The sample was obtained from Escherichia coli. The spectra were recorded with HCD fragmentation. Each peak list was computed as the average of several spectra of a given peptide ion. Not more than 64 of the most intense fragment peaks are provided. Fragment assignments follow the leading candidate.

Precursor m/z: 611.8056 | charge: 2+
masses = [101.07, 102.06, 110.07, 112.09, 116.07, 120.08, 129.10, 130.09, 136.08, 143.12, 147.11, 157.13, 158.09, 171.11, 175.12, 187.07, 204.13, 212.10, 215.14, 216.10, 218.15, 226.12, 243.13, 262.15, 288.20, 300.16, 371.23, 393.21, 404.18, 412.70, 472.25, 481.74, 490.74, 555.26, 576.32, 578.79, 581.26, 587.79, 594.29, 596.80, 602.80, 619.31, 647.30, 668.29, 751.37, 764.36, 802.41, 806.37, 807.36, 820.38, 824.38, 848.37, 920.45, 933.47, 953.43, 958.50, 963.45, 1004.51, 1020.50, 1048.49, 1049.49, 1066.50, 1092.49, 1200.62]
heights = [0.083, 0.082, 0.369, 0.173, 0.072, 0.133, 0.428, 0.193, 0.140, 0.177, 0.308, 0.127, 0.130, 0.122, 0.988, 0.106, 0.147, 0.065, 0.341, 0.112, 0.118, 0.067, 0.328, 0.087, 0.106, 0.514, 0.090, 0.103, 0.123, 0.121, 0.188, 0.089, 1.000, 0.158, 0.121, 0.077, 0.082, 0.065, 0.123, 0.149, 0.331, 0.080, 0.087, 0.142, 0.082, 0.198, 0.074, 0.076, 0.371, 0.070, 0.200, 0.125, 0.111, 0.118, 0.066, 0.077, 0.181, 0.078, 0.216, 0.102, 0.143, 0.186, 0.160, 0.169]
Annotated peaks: 490.74 -> y9(2+), 175.12 -> y1, 300.16 -> b3, 807.36 -> y7-17, 215.14 -> a2, 602.80 -> precursor-18(2+), 243.13 -> b2, 1020.50 -> a10, 824.38 -> y7, 472.25 -> y4-17, 963.45 -> y9-17, 112.09 -> immonium R-17, 1092.49 -> y10-17, 555.26 -> y10(2+), 158.09 -> y1-17, 848.37 -> b8, 404.18 -> y7-17(2+), 412.70 -> y7(2+), 576.32 -> y5, 187.07 -> internal EG, 1048.49 -> b10, 481.74 -> y9-18(2+), 647.30 -> b6, 262.15 -> y2, 102.06 -> immonium E, 619.31 -> a6, 806.37 -> y7-18, 820.38 -> a8
Match: IEGVPESNISR and a sodium ion in place of a proton (+21.982 Da), position not fixed by the fragments, 99%
Source protein: Periplasmic oligopeptide-binding protein OppA (oppA, P23843)
Location: 57-67
Protein's organism: Escherichia coli